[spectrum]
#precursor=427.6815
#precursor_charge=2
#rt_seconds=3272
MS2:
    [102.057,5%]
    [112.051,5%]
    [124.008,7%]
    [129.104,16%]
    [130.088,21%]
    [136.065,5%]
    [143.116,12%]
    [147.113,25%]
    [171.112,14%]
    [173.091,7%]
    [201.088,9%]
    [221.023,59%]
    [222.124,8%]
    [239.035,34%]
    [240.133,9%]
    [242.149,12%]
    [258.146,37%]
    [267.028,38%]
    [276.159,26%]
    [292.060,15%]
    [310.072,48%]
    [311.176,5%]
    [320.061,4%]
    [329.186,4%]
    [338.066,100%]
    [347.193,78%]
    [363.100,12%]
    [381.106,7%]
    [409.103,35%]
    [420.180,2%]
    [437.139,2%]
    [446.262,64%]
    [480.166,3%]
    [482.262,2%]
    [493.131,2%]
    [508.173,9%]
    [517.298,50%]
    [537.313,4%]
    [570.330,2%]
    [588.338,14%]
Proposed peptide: C(triox)DAAVAEK (prob. 85%); anything else (prob. 15%)
Formula: C32H55N9O16S
Intensity explained: 82%
Bonds covered: 6 of 7
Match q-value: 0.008
Measured neutral mass: 853.348 Da
Interpreted peaks: immonium E 102.057, a1 124.008, y1-H2O 129.104, y1-NH3 130.088, y1 147.113, int(AV) 171.112, int(AE-CO) 173.091, int(AE) 201.088, a2 239.035, int(AAV) 242.149, y2-H2O 258.146, b2 267.028, y2 276.159, a3 310.072, y3-H2O 329.186, b3 338.066, y3 347.193, a4 381.106, b4 409.103, y4 446.262, b5 508.173, y5 517.298, y6-H2O 570.330, y6 588.338

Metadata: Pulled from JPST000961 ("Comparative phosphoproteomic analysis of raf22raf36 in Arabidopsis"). The biological source of the sample is Arabidopsis thaliana. Digestion: trypsin. Source instrument: TripleTOF 5600.